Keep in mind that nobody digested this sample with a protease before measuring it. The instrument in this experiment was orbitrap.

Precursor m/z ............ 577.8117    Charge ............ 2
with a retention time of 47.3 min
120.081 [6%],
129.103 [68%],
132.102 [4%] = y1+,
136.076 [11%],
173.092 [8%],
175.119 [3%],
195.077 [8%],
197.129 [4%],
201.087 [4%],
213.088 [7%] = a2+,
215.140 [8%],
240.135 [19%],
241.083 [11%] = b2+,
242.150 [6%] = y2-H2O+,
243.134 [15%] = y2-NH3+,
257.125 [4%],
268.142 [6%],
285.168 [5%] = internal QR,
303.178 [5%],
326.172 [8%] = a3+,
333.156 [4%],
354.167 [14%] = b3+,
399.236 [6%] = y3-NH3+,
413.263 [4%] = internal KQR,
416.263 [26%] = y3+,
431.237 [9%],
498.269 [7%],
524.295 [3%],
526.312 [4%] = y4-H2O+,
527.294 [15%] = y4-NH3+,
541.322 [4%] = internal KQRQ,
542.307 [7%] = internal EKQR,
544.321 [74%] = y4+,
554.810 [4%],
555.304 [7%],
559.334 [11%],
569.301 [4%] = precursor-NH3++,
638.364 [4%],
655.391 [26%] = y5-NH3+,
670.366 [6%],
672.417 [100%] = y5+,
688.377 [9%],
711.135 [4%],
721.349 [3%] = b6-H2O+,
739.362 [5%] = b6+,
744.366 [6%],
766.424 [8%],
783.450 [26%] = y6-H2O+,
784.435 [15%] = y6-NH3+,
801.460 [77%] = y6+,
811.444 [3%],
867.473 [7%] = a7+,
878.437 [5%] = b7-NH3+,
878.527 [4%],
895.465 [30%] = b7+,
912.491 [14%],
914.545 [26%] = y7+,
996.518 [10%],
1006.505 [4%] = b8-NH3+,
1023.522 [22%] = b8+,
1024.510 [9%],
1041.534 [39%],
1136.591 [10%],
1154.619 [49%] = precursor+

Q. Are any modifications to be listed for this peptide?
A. Yes; cyclisation to pyroglutamate on the N-terminus.

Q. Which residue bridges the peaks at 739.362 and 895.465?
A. Peak-to-peak difference 156.103; matches arginine (R), residue mass 156.101.

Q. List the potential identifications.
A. [Gln->pyro-Glu]-QELEKQRQL, probability 99%

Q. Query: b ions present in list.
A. b2, b3, b6, b7 and b8.

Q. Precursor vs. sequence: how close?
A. The theoretical value, m/z 577.8118, yields a relative error of -0.3 ppm.

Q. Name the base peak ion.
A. m/z: 672.417 | Ion: y5+ | Description: the last 5 residues (KQRQL), charge 1+